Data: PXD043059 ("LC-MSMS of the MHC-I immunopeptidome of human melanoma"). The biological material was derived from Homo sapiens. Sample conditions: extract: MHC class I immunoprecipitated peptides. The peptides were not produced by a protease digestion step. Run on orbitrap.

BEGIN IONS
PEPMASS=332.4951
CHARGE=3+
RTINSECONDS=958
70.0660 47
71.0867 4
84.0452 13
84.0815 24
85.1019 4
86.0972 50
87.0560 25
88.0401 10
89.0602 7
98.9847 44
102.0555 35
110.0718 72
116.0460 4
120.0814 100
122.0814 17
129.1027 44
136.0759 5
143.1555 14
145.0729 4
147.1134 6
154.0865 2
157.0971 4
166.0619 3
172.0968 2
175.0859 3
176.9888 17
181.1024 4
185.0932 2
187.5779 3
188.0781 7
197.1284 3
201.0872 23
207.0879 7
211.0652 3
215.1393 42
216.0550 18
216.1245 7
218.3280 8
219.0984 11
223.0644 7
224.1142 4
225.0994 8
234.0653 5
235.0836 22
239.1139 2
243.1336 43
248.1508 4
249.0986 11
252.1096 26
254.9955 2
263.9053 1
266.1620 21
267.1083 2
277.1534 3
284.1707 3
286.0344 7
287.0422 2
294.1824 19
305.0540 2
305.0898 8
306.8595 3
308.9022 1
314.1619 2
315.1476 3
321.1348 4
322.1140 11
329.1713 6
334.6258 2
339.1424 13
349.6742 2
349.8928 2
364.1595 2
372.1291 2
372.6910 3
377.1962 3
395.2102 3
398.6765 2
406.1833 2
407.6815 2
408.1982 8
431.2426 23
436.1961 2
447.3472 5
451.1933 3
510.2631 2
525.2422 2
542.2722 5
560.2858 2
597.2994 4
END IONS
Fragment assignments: y2 (294.1824); y3 (431.2426); y3(2+) (216.1245); y4 (560.2858); y5(2+) (329.1713); y6(2+) (372.6910); b2 (252.1096); b3 (339.1424); b4 (436.1961); y2-NH3 (277.1534); y4-H2O (542.2722); b2-NH3 (235.0836); b3-H2O (321.1348); b3-NH3 (322.1140); a1 (87.0560); a2 (224.1142); a4 (408.1982); int(HSPE) (451.1933); imm. P (70.0660); imm. E-H2O (84.0452); imm. K-NH3 (84.0815); imm. E (102.0555); imm. H (110.0718); imm. F (120.0814)
Top hit: NHSPEHKF, probability 0.99
Molecular formula: C44H62N14O13
Precursor error: +1.4 ppm
Share of listed intensity explained: 47%
Bond coverage: 5 of 7
Organism: Homo sapiens
Stretches of unproven order: N1-H2, K7-F8